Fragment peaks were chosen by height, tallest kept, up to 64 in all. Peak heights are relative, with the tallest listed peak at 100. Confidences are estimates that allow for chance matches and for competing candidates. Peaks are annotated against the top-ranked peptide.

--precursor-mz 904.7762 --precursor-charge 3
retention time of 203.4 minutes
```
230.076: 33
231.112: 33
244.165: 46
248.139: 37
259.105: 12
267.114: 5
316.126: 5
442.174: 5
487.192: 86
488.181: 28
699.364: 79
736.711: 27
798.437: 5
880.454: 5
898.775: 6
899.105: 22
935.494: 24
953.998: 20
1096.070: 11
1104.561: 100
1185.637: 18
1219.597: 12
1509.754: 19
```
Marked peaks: 244.165 -> y2 +PK | 699.364 -> y7 | 798.437 -> y8 +V | 935.494 -> y9 +H | 1185.637 -> y11 +HL | 880.454 -> y16++ | 953.998 -> y17++ +F | 1104.561 -> y20++ +PGF | 259.105 -> b2-NH3 | 316.126 -> b3-NH3 | 487.192 -> b5-H2O | 488.181 -> b5-NH3 | 248.139 -> a2 | 898.775 -> p-H2O+++ | 899.105 -> p-NH3+++ | 230.076 -> internal GGD
First choice: QFGGDPGFFNEAFIHLHVPEGATPK
Posterior probability: 90%
Competing matches: -
PTMs: none
Molecular formula: C127H178N32O35
Mass error: -2.4 ppm
Share of listed intensity explained: 82%
Cleavages seen: 8 of 24
Source protein: Lon protease (lon-I, Q88MX5)
Residues: 685-709
Organism: Pseudomonas putida

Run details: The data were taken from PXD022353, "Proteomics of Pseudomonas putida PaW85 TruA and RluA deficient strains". The specimen is from Pseudomonas putida KT2440. Sample details: strain: PaW85 (KT2440 isogenic); material: whole cells; genotype: wild type; medium: M9 glucose + casamino acids; time: mid-log phase. Digestion of the proteins employed trypsin. These spectra were measured on LTQ Orbitrap XL.